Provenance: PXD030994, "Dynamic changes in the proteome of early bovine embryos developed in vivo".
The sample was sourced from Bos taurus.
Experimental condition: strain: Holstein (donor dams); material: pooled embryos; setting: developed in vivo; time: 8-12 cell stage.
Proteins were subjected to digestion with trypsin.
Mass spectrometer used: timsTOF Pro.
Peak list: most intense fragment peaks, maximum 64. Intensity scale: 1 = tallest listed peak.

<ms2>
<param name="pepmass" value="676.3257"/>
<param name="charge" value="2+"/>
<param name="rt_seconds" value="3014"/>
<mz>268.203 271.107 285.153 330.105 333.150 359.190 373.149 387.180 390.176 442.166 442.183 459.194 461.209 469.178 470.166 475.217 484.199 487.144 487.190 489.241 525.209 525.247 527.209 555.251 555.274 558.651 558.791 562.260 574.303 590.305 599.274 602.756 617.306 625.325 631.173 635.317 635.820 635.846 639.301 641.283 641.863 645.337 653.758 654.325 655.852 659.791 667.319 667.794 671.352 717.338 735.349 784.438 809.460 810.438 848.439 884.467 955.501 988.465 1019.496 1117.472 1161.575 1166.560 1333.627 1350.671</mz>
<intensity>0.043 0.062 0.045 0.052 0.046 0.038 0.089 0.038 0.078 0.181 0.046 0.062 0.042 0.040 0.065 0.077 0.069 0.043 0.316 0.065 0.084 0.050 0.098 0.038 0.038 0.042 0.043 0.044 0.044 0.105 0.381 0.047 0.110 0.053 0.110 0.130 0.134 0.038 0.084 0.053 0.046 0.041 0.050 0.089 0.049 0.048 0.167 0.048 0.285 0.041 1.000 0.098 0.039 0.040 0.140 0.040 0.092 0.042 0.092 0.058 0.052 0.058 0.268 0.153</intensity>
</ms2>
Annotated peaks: y4 525.209; y6 +PI 735.349; y7 +L 848.439; y9 +GN 1019.496; y10 +F 1166.560; b3 +QGF 333.150; b4 +G 390.176; b6 +NL 617.306; y5-CH4SO 574.303; y6-CH4SO 671.352; y7-CH4SO 784.438; y9-CH4SO 955.501; b4-NH3 373.149; b5-NH3 487.190; b10-NH3 1117.472; p-H2O 2+ 667.319; internal-GNL 285.153
Call: QGFGNLPIC(+57.02)M(+15.99)AK, 0.99
PTMs: carbamidomethylation on C9 and oxidation on M10
Chemical formula: C58H94N16O17S2
Mass error: -4.1 ppm
Intensity explained: 45%
Backbone bonds with an ion: 6 of 11
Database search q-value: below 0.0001